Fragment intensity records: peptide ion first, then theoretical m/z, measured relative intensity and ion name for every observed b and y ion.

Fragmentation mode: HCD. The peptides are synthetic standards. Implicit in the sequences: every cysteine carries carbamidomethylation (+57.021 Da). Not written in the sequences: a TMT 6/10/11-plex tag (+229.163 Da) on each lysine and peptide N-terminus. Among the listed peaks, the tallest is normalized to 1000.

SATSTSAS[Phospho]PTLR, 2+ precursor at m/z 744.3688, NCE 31
175.119|680 = y1
288.203|110 = y2
317.202|220 = b1
388.239|160 = b2
486.303|1000 = y4
489.287|130 = b3
576.319|110 = b4
677.367|240 = b5
764.399|190 = b6
835.436|120 = b7

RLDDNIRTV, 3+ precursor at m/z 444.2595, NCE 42
118.086|70 = y1
193.639|250 = b1(2+)
219.134|110 = y2
250.181|20 = b2(2+)
307.695|810 = b3(2+)
365.208|1000 = b4(2+)
375.235|190 = y3
386.271|50 = b1
422.230|810 = b5(2+)
478.772|140 = b6(2+)
488.319|120 = y4
499.355|10 = b2
602.362|210 = y5
614.382|20 = b3
717.389|110 = y6
729.409|50 = b4
832.416|40 = y7
843.452|80 = b5
945.500|40 = y8
956.536|10 = b6

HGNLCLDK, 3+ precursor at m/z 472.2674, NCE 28
269.650|390 = b3(2+)
302.697|20 = y3(2+)
326.192|310 = b4(2+)
367.229|50 = b1
376.276|430 = y1
382.712|90 = y4(2+)
406.208|320 = b5(2+)
424.251|50 = b2
462.750|30 = b6(2+)
491.303|1000 = y2
520.263|50 = b7(2+)
538.294|380 = b3
604.387|620 = y3
651.378|390 = b4
764.417|220 = y4
811.408|110 = b5
877.501|10 = y5

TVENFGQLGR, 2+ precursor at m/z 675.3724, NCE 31
175.119|550 = y1
232.140|150 = y2
331.218|630 = b1
430.286|370 = b2
473.283|50 = y4
530.305|230 = y5
559.329|630 = b3
673.372|1000 = b4
677.373|330 = y6
791.416|730 = y7
820.440|490 = b5
877.462|530 = b6
920.458|650 = y8
1005.520|1000 = b7
1019.527|860 = y9
1118.604|260 = b8
1175.626|470 = b9

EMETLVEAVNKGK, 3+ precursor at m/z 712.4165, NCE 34
359.213|630 = b1
376.276|260 = y1
395.781|270 = y3(2+)
433.297|710 = y2
452.803|580 = y4(2+)
490.253|260 = b2
502.337|440 = y5(2+)
537.855|1000 = y6(2+)
602.377|450 = y7(2+)
619.296|380 = b3
651.911|470 = y8(2+)
708.453|220 = y9(2+)
720.344|490 = b4
758.977|590 = y10(2+)
790.555|170 = y3
823.498|260 = y11(2+)
833.428|600 = b5
851.976|440 = b11(2+)
880.487|140 = b12(2+)
889.018|420 = y12(2+)
904.598|360 = y4
932.496|340 = b6
1003.666|110 = y5
1061.539|250 = b7
1074.703|160 = y6
1132.576|130 = b8
1203.746|200 = y7

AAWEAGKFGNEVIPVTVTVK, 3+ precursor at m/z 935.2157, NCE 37
301.207|240 = b1
372.244|280 = b2
376.276|550 = y1
475.344|240 = y2
486.818|30 = y7(2+)
558.324|110 = b3
576.392|430 = y3
586.845|130 = b7(2+)
660.379|90 = b8(2+)
675.460|140 = y4
687.366|170 = b4
688.890|50 = b9(2+)
745.911|160 = b10(2+)
758.403|70 = b5
776.508|250 = y5
810.433|1000 = b11(2+)
815.425|20 = b6
859.967|710 = b12(2+)
875.576|60 = y6
916.509|480 = b13(2+)
972.629|660 = y7
1014.570|30 = b15(2+)
1023.622|10 = y15(2+)
1059.140|30 = y16(2+)
1065.093|10 = b16(2+)
1085.713|90 = y8
1123.662|20 = y17(2+)
1172.683|20 = b7
1184.782|20 = y9
1216.701|10 = y18(2+)
1619.858|10 = b11

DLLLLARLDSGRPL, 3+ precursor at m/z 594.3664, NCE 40
229.155|770 = y2
345.197|370 = b1
385.256|30 = y3
442.277|50 = y4
458.281|460 = b2
492.783|40 = y9(2+)
512.839|150 = b7(2+)
529.309|820 = y5
549.325|40 = y10(2+)
569.381|40 = b8(2+)
571.365|1000 = b3
605.867|90 = y11(2+)
626.895|690 = b9(2+)
644.336|390 = y6
662.409|180 = y12(2+)
670.411|70 = b10(2+)
684.449|920 = b4
698.922|270 = b11(2+)
718.951|290 = y13(2+)
757.420|360 = y7
776.972|90 = b12(2+)
797.533|250 = b5
868.570|80 = b6
1097.643|60 = y10

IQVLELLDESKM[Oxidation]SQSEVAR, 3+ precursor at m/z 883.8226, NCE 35
175.119|831 = y1
246.156|99 = y2
343.254|958 = b1
345.224|310 = y3
471.313|873 = b2
474.267|99 = y4
561.299|113 = y5
570.381|676 = b3
683.465|423 = b4
684.361|155 = y10(2+)
689.358|253 = y6
748.882|507 = y11(2+)
776.390|310 = y7
806.396|85 = y12(2+)
812.508|1000 = b5
864.021|282 = b11(2+)
919.480|113 = y14(2+)
923.425|99 = y8
925.592|605 = b6
937.539|70 = b12(2+)
984.001|85 = y15(2+)
1038.676|282 = b7
1040.543|155 = y16(2+)
1090.078|113 = y17(2+)
1153.122|85 = b16(2+)
1153.703|873 = b8
1154.107|197 = y18(2+)
1238.174|155 = b18(2+)
1282.746|225 = b9
1369.778|99 = b10
1611.785|70 = y12

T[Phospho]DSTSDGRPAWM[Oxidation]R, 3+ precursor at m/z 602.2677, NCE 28
175.119|60 = y1
338.665|40 = y5(2+)
411.184|50 = b1
445.227|1000 = y7(2+)
502.740|20 = y8(2+)
526.211|140 = b2
546.256|30 = y9(2+)
565.240|120 = b8(2+)
596.780|20 = y10(2+)
640.296|200 = y11(2+)
676.324|100 = y5
697.810|40 = y12(2+)
742.324|20 = b11(2+)
815.842|20 = b12(2+)
916.350|250 = b6

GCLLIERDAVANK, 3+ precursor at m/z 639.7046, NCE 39
287.192|180 = b1
376.276|310 = y1
447.222|540 = b2
490.319|280 = y2
501.798|90 = y7(2+)
536.313|60 = b7(2+)
560.306|770 = b3
561.356|500 = y3
566.320|30 = y8(2+)
593.826|250 = b8(2+)
622.862|30 = y9(2+)
629.345|80 = b9(2+)
660.424|180 = y4
673.390|1000 = b4
678.879|50 = b10(2+)
714.398|60 = b11(2+)
731.461|190 = y5
735.946|30 = y11(2+)
771.419|60 = b12(2+)
786.474|360 = b5
846.488|140 = y6
915.517|180 = b6
1131.632|20 = y8
1186.645|40 = b8
1257.682|20 = b9
1356.751|30 = b10

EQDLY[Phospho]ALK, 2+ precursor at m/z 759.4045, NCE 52
359.213|600 = b1
376.276|400 = y1
487.271|230 = b2
489.360|130 = y2
560.397|50 = y3
602.298|1000 = b3
715.382|180 = b4
958.412|30 = b5